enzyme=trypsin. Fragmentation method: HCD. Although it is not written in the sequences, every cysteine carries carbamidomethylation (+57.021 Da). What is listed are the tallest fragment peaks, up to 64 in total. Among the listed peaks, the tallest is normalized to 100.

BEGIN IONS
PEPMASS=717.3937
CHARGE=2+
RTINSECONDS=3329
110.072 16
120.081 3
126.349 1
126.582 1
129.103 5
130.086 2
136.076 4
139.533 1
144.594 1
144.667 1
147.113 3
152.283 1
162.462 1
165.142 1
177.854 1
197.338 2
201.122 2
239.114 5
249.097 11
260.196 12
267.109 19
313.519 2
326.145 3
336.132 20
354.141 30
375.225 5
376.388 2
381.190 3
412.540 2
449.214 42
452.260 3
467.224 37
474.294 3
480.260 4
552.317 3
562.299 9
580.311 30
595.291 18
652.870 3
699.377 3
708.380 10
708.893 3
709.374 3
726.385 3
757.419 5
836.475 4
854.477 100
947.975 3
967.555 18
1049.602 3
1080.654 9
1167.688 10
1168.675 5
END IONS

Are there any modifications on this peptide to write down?
Yes; acetylation on the N-terminus.

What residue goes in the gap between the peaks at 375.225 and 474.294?
Here the gap is 99.069, a match for valine (V) with its residue mass of 99.068.

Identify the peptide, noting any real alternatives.
(+42.01)-SHSLLPPWVDLK (very high, 99%)

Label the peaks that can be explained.
110.072 -> immonium H, 129.103 -> y1-H2O, 130.086 -> y1-NH3, 147.113 -> y1, 201.122 -> int SL, 239.114 -> a2, 249.097 -> b2-H2O, 260.196 -> y2, 267.109 -> b2, 326.145 -> a3, 336.132 -> b3-H2O, 354.141 -> b3, 375.225 -> y3, 381.190 -> int PPW, 449.214 -> b4-H2O, 467.224 -> b4, 474.294 -> y4, 480.260 -> int PPWV, 552.317 -> a5, 562.299 -> b5-H2O, 580.311 -> b5, 595.291 -> int PPWVD, 652.870 -> y11^2, 708.380 -> precursor-H2O^2, 708.893 -> precursor-NH3^2, 757.419 -> y6, 836.475 -> y7-H2O, 854.477 -> y7, 967.555 -> y8, 1080.654 -> y9, 1167.688 -> y10